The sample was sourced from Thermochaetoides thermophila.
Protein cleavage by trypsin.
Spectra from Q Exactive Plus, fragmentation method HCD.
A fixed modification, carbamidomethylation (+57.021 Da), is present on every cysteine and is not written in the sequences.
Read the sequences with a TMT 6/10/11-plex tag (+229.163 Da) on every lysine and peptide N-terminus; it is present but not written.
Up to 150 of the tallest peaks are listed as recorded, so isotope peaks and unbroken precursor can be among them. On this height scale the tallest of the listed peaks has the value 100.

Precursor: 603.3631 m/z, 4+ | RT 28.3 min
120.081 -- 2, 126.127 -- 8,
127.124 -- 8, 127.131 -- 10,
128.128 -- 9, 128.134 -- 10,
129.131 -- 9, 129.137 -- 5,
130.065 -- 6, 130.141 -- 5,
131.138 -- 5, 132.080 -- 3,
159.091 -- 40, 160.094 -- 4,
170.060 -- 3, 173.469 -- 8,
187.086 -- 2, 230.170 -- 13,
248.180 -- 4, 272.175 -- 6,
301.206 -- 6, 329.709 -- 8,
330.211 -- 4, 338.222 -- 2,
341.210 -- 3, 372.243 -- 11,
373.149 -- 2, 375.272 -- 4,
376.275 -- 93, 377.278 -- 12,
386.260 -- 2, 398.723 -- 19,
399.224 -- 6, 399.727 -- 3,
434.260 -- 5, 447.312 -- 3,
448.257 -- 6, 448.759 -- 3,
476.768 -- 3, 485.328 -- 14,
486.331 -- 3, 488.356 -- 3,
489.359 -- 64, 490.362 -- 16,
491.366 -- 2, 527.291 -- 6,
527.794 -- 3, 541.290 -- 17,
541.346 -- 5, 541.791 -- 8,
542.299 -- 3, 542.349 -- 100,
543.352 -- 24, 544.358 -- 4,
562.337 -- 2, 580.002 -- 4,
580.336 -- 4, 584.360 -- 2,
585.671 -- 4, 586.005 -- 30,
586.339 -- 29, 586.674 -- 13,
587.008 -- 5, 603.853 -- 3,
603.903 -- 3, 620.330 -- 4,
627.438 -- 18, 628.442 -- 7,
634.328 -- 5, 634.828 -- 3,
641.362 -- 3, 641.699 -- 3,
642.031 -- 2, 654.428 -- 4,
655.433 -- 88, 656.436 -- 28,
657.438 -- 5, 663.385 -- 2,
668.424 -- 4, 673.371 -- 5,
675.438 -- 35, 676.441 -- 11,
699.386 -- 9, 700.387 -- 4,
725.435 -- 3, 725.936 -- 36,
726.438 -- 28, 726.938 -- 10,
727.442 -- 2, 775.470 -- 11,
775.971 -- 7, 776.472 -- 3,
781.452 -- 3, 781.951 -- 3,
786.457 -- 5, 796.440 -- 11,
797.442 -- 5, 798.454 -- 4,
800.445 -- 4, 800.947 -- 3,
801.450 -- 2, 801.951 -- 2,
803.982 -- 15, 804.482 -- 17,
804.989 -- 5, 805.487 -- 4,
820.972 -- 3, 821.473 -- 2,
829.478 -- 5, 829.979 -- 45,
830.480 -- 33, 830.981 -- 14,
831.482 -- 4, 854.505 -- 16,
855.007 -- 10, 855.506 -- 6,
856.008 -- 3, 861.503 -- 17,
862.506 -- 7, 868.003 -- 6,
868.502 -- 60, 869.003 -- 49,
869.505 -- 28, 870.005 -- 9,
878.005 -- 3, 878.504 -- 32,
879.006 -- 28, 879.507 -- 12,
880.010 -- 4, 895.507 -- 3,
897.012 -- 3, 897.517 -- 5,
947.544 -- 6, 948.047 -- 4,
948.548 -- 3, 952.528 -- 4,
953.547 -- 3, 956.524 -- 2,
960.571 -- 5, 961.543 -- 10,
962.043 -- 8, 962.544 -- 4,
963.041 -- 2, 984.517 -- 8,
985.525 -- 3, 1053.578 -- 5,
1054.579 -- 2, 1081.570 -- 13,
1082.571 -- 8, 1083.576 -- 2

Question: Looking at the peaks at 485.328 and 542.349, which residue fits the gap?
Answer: Spacing 57.021 -> glycine (G), residue mass 57.021.

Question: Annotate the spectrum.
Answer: y1 at 376.275 | y2 at 489.359 | y3 at 675.438 | y3 2+ at 338.222 | y4 at 804.482 | y5 at 861.503 | y6 at 960.571 | y9 2+ at 781.452 | y10 2+ at 829.979 | y11 2+ at 878.504 | y11 3+ at 586.005 | b1 at 301.206 | b2 at 372.243 | b3 at 485.328 | b4 at 542.349 | b5 at 655.433 | b9 2+ at 668.424 | b10 2+ at 725.936 | b11 2+ at 775.470 | b12 2+ at 803.982 | b13 2+ at 868.502 | b14 2+ at 961.543 | y3-NH3 2+ at 329.709 | y10-H2O 2+ at 820.972 | b14-H2O 2+ at 952.528 | a5 at 627.438 | GEW internal at 373.149 | PKE internal at 584.360 | PKED internal at 699.386 | PPKED internal at 796.440 | PKEDV internal at 798.454 | PPKEDV internal at 895.507 | W immonium at 159.091 | tag ion at 230.170 | reporter at 126.127 | reporter at 127.124 | reporter at 127.131 | reporter at 128.128 | reporter at 128.134 | reporter at 129.131 | reporter at 129.137 | reporter at 130.141 | reporter at 131.138 | W immonium isotope at 160.094 | y3-NH3 2+ isotope at 330.211 | y1 isotope at 377.278 | b3 isotope at 486.331 | y2 isotope at 490.362 | y2 2nd isotope at 491.366 | b4 isotope at 543.352 | b4 2nd isotope at 544.358 | y11 3+ isotope at 586.339 | y11 3+ 2nd isotope at 586.674 | y11 3+ 3rd isotope at 587.008 | a5 isotope at 628.442 | b5 isotope at 656.436 | b5 2nd isotope at 657.438 | y3 isotope at 676.441 | PKED internal isotope at 700.387 | b10 2+ isotope at 726.438 | b10 2+ 2nd isotope at 726.938 | b10 2+ 3rd isotope at 727.442 | b11 2+ isotope at 775.971 | b11 2+ 2nd isotope at 776.472 | y9 2+ isotope at 781.951 | PPKED internal isotope at 797.442 | y4 isotope at 805.487 | y10-H2O 2+ isotope at 821.473 | y10 2+ isotope at 830.480 | y10 2+ 2nd isotope at 830.981 | y10 2+ 3rd isotope at 831.482 | y5 isotope at 862.506 | b13 2+ isotope at 869.003 | b13 2+ 2nd isotope at 869.505 | b13 2+ 3rd isotope at 870.005 | y11 2+ isotope at 879.006 | y11 2+ 2nd isotope at 879.507 | y11 2+ 3rd isotope at 880.010 | b14 2+ isotope at 962.043 | b14 2+ 2nd isotope at 962.544 | b14 2+ 3rd isotope at 963.041

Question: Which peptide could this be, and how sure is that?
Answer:
1. AALGLPPKEDVGEWIK, probability 0.99